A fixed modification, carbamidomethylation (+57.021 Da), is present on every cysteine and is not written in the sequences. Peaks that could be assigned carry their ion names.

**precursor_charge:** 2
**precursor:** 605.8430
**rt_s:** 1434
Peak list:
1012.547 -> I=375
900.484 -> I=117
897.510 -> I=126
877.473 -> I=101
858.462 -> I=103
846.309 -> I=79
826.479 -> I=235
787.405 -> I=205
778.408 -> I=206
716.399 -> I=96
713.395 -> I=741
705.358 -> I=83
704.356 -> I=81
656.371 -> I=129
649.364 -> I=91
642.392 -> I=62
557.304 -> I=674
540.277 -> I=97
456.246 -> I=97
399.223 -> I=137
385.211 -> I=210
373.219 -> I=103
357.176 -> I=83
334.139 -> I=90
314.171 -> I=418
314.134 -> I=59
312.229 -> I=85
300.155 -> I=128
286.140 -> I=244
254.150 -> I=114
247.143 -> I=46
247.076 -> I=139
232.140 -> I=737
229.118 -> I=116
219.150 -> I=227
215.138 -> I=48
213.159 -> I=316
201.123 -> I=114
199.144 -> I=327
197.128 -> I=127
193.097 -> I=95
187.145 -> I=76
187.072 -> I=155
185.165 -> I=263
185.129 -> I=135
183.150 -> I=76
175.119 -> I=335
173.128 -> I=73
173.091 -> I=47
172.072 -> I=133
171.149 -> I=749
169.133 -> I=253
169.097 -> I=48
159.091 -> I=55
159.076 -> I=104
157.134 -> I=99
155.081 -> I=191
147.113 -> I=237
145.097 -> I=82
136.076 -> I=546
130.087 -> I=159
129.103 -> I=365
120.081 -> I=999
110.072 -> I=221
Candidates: no peptide assigned

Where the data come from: Digested with trypsin. Tandem mass spectra were obtained on Q Exactive.